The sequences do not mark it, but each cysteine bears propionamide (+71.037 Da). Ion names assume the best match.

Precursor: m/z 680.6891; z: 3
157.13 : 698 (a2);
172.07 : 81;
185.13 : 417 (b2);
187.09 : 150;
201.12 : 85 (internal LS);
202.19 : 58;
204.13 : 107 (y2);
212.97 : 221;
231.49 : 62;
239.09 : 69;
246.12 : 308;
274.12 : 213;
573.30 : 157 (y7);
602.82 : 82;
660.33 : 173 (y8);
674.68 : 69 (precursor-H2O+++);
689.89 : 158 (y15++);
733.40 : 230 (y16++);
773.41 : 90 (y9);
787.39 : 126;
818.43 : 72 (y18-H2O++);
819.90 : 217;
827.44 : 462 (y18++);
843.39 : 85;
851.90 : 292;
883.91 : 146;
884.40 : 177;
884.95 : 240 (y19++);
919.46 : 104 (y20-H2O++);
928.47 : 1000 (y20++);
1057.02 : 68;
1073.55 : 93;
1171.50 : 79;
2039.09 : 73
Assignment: ALSDGMSGPRPVVLSGPSGAGK (90%)
Formula: C86H146N26O29S
Error: -0.7 ppm
Cleavages seen: 9 of 21
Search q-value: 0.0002
Protein: Guanylate kinase (GUK1, G8JKX7)
Position in protein: 17-38
Taxon: Bos taurus
Precursor neutral mass: 2039.045 Da
Order taken from the database: A1-L2, G5-M6, G8-V13, G16-A20, G21-K22

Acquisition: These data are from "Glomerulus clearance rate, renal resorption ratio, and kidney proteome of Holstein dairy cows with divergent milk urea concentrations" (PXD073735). Species: Bos taurus. Sample details: strain: German Holstein; material: kidney cortex and medulla; medium: total mixed ration, 15% crude protein. Digestion: trypsin. Acquisition instrument: Q Exactive HF.